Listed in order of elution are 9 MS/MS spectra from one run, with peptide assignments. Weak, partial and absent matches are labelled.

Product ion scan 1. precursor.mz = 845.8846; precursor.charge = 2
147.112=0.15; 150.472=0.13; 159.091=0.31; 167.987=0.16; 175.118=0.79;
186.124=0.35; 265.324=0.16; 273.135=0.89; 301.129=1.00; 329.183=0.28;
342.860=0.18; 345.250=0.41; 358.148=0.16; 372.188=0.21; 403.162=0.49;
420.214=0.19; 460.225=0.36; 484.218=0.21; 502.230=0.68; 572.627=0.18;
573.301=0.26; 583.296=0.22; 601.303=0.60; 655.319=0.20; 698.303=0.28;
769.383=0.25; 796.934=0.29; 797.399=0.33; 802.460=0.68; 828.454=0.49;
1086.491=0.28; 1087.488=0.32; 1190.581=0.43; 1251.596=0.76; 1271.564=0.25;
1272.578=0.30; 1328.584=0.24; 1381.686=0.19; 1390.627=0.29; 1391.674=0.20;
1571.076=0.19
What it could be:
1. HYGPGWVSMANAGKDT: likely, 80%
Measured neutral mass: 1689.755 Da
Assignments:
147.112=0.15 ?; 150.472=0.13 ?; 159.091=0.31 immonium W; 167.987=0.16 ?; 175.118=0.79 ?;
186.124=0.35 ?; 265.324=0.16 ?; 273.135=0.89 a2; 301.129=1.00 b2; 329.183=0.28 ?;
342.860=0.18 ?; 345.250=0.41 ?; 358.148=0.16 b3; 372.188=0.21 int. AGKD; 403.162=0.49 ?;
420.214=0.19 y4; 460.225=0.36 ?; 484.218=0.21 ?; 502.230=0.68 ?; 572.627=0.18 ?;
573.301=0.26 ?; 583.296=0.22 ?; 601.303=0.60 ?; 655.319=0.20 ?; 698.303=0.28 b6;
769.383=0.25 ?; 796.934=0.29 ?; 797.399=0.33 ?; 802.460=0.68 ?; 828.454=0.49 ?;
1086.491=0.28 b10; 1087.488=0.32 b10 13C; 1190.581=0.43 ?; 1251.596=0.76 ?; 1271.564=0.25 b12;
1272.578=0.30 b12 13C; 1328.584=0.24 b13; 1381.686=0.19 ?; 1390.627=0.29 y14; 1391.674=0.20 ?;
1571.076=0.19 ?

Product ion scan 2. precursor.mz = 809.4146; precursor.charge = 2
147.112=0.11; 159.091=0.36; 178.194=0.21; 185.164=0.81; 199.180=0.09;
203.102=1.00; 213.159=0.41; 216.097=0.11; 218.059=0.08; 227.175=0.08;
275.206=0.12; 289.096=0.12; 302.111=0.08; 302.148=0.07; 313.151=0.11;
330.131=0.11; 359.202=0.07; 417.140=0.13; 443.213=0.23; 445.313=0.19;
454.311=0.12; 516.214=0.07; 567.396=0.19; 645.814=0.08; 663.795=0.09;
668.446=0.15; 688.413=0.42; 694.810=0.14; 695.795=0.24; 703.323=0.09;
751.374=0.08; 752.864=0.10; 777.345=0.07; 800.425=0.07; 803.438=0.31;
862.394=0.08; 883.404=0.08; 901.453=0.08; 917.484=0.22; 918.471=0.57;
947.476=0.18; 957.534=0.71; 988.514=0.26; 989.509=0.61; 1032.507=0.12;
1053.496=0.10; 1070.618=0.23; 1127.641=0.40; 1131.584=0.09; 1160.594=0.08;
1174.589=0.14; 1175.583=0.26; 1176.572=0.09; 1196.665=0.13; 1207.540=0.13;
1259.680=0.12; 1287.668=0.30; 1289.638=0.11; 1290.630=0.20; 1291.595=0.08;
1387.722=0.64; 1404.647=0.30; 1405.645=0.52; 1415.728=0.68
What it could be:
1. RLLALTSSDLGC[+57.0215]QPS: confident, 99%
Calculated monoisotopic mass: 1616.8192 Da
Intensity explained: 28%
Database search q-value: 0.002
Protein match: Transmembrane protein 192 (TMEM192, Q8IY95)
Taxon: Homo sapiens
Measured neutral mass: 1616.815 Da
Order not shown by the fragments: R1-A4, S7-D9, P14-S15
Assignments:
147.112=0.11 ?; 159.091=0.36 ?; 178.194=0.21 ?; 185.164=0.81 ?; 199.180=0.09 ?;
203.102=1.00 y2; 213.159=0.41 ?; 216.097=0.11 ?; 218.059=0.08 ?; 227.175=0.08 ?;
275.206=0.12 ?; 289.096=0.12 ?; 302.111=0.08 ?; 302.148=0.07 ?; 313.151=0.11 y3-H2O;
330.131=0.11 ?; 359.202=0.07 ?; 417.140=0.13 ?; 443.213=0.23 ?; 445.313=0.19 ?;
454.311=0.12 b4; 516.214=0.07 ?; 567.396=0.19 b5; 645.814=0.08 ?; 663.795=0.09 ?;
668.446=0.15 b6; 688.413=0.42 ?; 694.810=0.14 ?; 695.795=0.24 ?; 703.323=0.09 ?;
751.374=0.08 ?; 752.864=0.10 ?; 777.345=0.07 ?; 800.425=0.07 ?; 803.438=0.31 ?;
862.394=0.08 ?; 883.404=0.08 ?; 901.453=0.08 ?; 917.484=0.22 ?; 918.471=0.57 ?;
947.476=0.18 ?; 957.534=0.71 b9; 988.514=0.26 ?; 989.509=0.61 ?; 1032.507=0.12 ?;
1053.496=0.10 ?; 1070.618=0.23 b10; 1127.641=0.40 b11; 1131.584=0.09 ?; 1160.594=0.08 ?;
1174.589=0.14 ?; 1175.583=0.26 ?; 1176.572=0.09 ?; 1196.665=0.13 ?; 1207.540=0.13 ?;
1259.680=0.12 a12; 1287.668=0.30 b12; 1289.638=0.11 ?; 1290.630=0.20 ?; 1291.595=0.08 ?;
1387.722=0.64 ?; 1404.647=0.30 ?; 1405.645=0.52 ?; 1415.728=0.68 b13

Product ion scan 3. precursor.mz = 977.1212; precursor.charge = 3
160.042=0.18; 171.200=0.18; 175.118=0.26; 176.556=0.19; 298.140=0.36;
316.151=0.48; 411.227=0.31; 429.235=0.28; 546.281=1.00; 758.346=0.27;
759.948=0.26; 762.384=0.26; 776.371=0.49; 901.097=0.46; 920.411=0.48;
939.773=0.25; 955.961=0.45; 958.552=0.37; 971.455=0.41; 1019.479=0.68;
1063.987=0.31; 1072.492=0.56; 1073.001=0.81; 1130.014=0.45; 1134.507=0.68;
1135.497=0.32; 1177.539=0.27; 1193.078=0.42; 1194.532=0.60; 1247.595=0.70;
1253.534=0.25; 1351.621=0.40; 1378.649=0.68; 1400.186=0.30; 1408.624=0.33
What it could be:
1. IDSLLEN[+0.9840]DRQQTHMLDVMQDHFSR: probable, 95%
Calculated monoisotopic mass: 2928.3494 Da
Intensity explained: 75%
Protein match: Clusterin (CLU, P10909)
Taxon: Homo sapiens
Measured neutral mass: 2928.342 Da
Order not shown by the fragments: D8-T12, M18-D20, H21-S23
Assignments:
160.042=0.18 ?; 171.200=0.18 ?; 175.118=0.26 y1; 176.556=0.19 ?; 298.140=0.36 b3-H2O;
316.151=0.48 b3; 411.227=0.31 b4-H2O; 429.235=0.28 b4; 546.281=1.00 y4; 758.346=0.27 y12++;
759.948=0.26 ?; 762.384=0.26 ?; 776.371=0.49 b13++; 901.097=0.46 y22+++; 920.411=0.48 y7;
939.773=0.25 ?; 955.961=0.45 b16++; 958.552=0.37 ?; 971.455=0.41 p-NH3+++; 1019.479=0.68 y8;
1063.987=0.31 y17-NH3++; 1072.492=0.56 y17++; 1073.001=0.81 y17++ 13C; 1130.014=0.45 y18++; 1134.507=0.68 y9;
1135.497=0.32 ?; 1177.539=0.27 ?; 1193.078=0.42 ?; 1194.532=0.60 y19++; 1247.595=0.70 y10;
1253.534=0.25 ?; 1351.621=0.40 ?; 1378.649=0.68 y11; 1400.186=0.30 ?; 1408.624=0.33 y23++

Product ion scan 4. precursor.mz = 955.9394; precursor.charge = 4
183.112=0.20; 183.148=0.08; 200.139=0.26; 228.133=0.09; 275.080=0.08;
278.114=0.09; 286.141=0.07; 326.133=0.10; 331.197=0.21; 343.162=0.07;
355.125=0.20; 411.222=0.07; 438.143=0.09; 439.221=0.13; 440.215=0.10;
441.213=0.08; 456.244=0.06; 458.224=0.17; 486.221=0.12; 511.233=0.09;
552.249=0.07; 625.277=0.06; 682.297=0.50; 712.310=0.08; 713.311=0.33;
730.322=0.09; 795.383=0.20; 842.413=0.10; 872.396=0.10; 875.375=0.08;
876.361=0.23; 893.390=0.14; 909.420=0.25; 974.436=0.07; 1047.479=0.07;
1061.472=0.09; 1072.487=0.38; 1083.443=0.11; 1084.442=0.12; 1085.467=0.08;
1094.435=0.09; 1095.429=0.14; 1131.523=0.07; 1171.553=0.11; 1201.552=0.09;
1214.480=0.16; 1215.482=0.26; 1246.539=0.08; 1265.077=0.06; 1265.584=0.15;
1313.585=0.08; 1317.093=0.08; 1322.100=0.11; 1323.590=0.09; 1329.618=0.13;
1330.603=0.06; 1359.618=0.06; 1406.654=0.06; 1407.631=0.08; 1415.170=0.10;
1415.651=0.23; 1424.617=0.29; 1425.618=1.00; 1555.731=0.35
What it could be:
1. QVDLC[+57.0215]NYVSVNGATAHPH[+57.0215]IENDGTVYNIGNC[+57.0215]FGK: unlikely, 15%
2. QVDLC[+57.0215]NYVSVNGATAH[+57.0215]PHIENDGTVYNIGNC[+57.0215]FGK: unlikely, 15%
Localization is not certain.
Measured neutral mass: 3819.728 Da
Assignments, assuming the first:
183.112=0.20 ?; 183.148=0.08 ?; 200.139=0.26 a2; 228.133=0.09 b2; 275.080=0.08 ?;
278.114=0.09 ?; 286.141=0.07 ?; 326.133=0.10 b3-NH3; 331.197=0.21 ?; 343.162=0.07 b3;
355.125=0.20 ?; 411.222=0.07 ?; 438.143=0.09 int. C[+57.0215]NY; 439.221=0.13 b4-NH3; 440.215=0.10 ?;
441.213=0.08 ?; 456.244=0.06 b4; 458.224=0.17 ?; 486.221=0.12 ?; 511.233=0.09 y4;
552.249=0.07 ?; 625.277=0.06 y5; 682.297=0.50 y6; 712.310=0.08 b6-H2O; 713.311=0.33 ?;
730.322=0.09 b6; 795.383=0.20 y7; 842.413=0.10 ?; 872.396=0.10 ?; 875.375=0.08 b7-H2O;
876.361=0.23 b7-NH3; 893.390=0.14 b7; 909.420=0.25 y8; 974.436=0.07 b8-H2O; 1047.479=0.07 ?;
1061.472=0.09 b9-H2O; 1072.487=0.38 y9; 1083.443=0.11 ?; 1084.442=0.12 ?; 1085.467=0.08 ?;
1094.435=0.09 ?; 1095.429=0.14 ?; 1131.523=0.07 ?; 1171.553=0.11 y10; 1201.552=0.09 ?;
1214.480=0.16 ?; 1215.482=0.26 ?; 1246.539=0.08 ?; 1265.077=0.06 y23++; 1265.584=0.15 y23++ 13C;
1313.585=0.08 y24-NH3++; 1317.093=0.08 b24-NH3++; 1322.100=0.11 y24++; 1323.590=0.09 ?; 1329.618=0.13 y12;
1330.603=0.06 ?; 1359.618=0.06 ?; 1406.654=0.06 y26-NH3++; 1407.631=0.08 ?; 1415.170=0.10 y26++;
1415.651=0.23 ?; 1424.617=0.29 ?; 1425.618=1.00 ?; 1555.731=0.35 ?

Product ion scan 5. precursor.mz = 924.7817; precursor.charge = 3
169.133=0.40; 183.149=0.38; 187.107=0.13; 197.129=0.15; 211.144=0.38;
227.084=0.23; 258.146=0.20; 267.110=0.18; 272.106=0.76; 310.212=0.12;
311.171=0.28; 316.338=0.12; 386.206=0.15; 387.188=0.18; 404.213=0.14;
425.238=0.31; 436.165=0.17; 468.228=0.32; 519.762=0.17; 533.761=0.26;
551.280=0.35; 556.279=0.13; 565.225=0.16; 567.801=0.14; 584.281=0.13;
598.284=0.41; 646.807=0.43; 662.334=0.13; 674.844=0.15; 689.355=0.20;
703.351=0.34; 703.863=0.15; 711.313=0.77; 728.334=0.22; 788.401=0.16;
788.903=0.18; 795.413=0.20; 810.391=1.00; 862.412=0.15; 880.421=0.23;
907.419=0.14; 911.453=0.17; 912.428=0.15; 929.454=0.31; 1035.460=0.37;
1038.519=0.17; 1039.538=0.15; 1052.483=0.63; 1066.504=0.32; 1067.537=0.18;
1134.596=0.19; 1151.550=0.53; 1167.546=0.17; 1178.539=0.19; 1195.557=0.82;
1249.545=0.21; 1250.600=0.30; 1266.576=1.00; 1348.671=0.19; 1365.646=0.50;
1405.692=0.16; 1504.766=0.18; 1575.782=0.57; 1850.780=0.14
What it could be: unknown
Measured neutral mass: 2771.323 Da

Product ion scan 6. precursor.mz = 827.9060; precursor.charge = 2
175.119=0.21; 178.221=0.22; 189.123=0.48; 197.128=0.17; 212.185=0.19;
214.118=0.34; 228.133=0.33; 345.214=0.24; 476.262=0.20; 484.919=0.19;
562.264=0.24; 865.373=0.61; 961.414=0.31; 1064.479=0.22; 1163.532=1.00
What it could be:
1. VNYGQSTDINAFVGAV: probable, 90%
Calculated monoisotopic mass: 1653.7999 Da
Intensity explained: 72%
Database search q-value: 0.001
Protein match: Prenylcysteine oxidase 1 (PCYOX1, Q9UHG3)
Taxon: Homo sapiens
Measured neutral mass: 1653.797 Da
Order not shown by the fragments: V1-N2, Y3-Q5, S6-D8, I9-A11, V13-G14, A15-V16
Assignments:
175.119=0.21 ?; 178.221=0.22 ?; 189.123=0.48 y2; 197.128=0.17 ?; 212.185=0.19 ?;
214.118=0.34 b2; 228.133=0.33 y3-H2O; 345.214=0.24 y4; 476.262=0.20 ?; 484.919=0.19 ?;
562.264=0.24 b5; 865.373=0.61 b8; 961.414=0.31 b9-NH3; 1064.479=0.22 ?; 1163.532=1.00 b11

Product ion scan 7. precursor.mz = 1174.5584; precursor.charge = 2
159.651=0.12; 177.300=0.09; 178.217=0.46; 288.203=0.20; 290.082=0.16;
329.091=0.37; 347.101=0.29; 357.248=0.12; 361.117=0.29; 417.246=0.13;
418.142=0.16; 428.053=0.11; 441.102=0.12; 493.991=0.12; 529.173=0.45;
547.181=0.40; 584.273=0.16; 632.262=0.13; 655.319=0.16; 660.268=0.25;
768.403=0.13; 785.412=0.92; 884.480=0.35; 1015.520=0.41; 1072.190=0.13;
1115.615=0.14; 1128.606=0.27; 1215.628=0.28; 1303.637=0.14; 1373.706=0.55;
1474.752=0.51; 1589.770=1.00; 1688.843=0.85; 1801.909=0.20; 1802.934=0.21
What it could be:
1. EGC[+57.0215]EAIVDTGTSLMVGPVDEVR[+14.0157]: likely, 65%
2. EGC[+57.0215]EAIVDTGTSLMVGPVDE[+14.0157]VR: unlikely, 20%
Localization is not certain.
Protein match: Cathepsin D (CTSD, P07339)
Taxon: Homo sapiens
Measured neutral mass: 2347.102 Da
Assignments, assuming the first:
159.651=0.12 ?; 177.300=0.09 ?; 178.217=0.46 ?; 288.203=0.20 y2; 290.082=0.16 int. C[+57.0215]E;
329.091=0.37 b3-H2O; 347.101=0.29 b3; 357.248=0.12 ?; 361.117=0.29 int. C[+57.0215]EA; 417.246=0.13 y3;
418.142=0.16 ?; 428.053=0.11 ?; 441.102=0.12 ?; 493.991=0.12 ?; 529.173=0.45 b5-H2O;
547.181=0.40 b5; 584.273=0.16 ?; 632.262=0.13 ?; 655.319=0.16 ?; 660.268=0.25 b6;
768.403=0.13 ?; 785.412=0.92 y7; 884.480=0.35 y8; 1015.520=0.41 y9; 1072.190=0.13 ?;
1115.615=0.14 ?; 1128.606=0.27 y10; 1215.628=0.28 y11; 1303.637=0.14 ?; 1373.706=0.55 y13;
1474.752=0.51 y14; 1589.770=1.00 y15; 1688.843=0.85 y16; 1801.909=0.20 ?; 1802.934=0.21 ?

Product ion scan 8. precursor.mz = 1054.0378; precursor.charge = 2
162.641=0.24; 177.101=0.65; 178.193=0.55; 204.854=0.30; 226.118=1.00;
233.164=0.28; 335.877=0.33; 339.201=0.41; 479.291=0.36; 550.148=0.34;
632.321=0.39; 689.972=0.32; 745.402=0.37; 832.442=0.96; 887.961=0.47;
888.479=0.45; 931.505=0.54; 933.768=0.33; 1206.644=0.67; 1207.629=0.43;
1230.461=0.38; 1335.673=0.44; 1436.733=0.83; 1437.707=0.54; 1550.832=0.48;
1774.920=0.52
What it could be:
1. GFQPQLTEFQVSLQDLEK: probable, 90%
Calculated monoisotopic mass: 2106.0633 Da
Intensity explained: 58%
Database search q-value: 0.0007
Protein match: Nuclease EXOG, mitochondrial (EXOG, Q9Y2C4)
Taxon: Homo sapiens
Measured neutral mass: 2106.061 Da
Order not shown by the fragments: G1-Q3, P4-L6, F9-Q10, Q14-K18
Assignments:
162.641=0.24 ?; 177.101=0.65 a2; 178.193=0.55 ?; 204.854=0.30 ?; 226.118=1.00 int. QP;
233.164=0.28 ?; 335.877=0.33 ?; 339.201=0.41 int. PQL; 479.291=0.36 ?; 550.148=0.34 ?;
632.321=0.39 y5; 689.972=0.32 ?; 745.402=0.37 y6; 832.442=0.96 y7; 887.961=0.47 y15++;
888.479=0.45 ?; 931.505=0.54 y8; 933.768=0.33 ?; 1206.644=0.67 y10; 1207.629=0.43 ?;
1230.461=0.38 ?; 1335.673=0.44 y11; 1436.733=0.83 y12; 1437.707=0.54 ?; 1550.832=0.48 ?;
1774.920=0.52 y15

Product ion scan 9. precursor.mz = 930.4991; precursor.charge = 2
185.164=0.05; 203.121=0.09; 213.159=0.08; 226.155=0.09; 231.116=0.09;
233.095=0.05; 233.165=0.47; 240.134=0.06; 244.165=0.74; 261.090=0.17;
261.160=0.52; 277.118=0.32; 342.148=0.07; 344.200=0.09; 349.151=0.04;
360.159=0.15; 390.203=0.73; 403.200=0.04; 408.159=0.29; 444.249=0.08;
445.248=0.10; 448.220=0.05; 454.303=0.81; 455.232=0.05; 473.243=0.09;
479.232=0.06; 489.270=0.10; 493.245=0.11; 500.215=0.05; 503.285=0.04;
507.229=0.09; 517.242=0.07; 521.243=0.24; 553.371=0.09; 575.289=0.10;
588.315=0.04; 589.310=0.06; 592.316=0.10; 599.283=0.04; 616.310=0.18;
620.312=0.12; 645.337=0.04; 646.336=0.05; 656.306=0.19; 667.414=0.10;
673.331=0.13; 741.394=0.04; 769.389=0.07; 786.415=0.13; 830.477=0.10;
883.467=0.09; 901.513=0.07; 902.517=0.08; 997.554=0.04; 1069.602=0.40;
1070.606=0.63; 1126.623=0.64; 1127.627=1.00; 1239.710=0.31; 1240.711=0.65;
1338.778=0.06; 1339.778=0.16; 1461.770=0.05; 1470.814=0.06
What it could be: no peptide assigned
Measured neutral mass: 1858.984 Da

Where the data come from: The sample was obtained from Homo sapiens. Sample details: material: retinal pigment epithelium, organelle-enriched fraction; clinical group: early AMD (Minnesota Grading System stage 2). Proteins were proteolysed with trypsin. For these measurements the instrument was Orbitrap Fusion Lumos.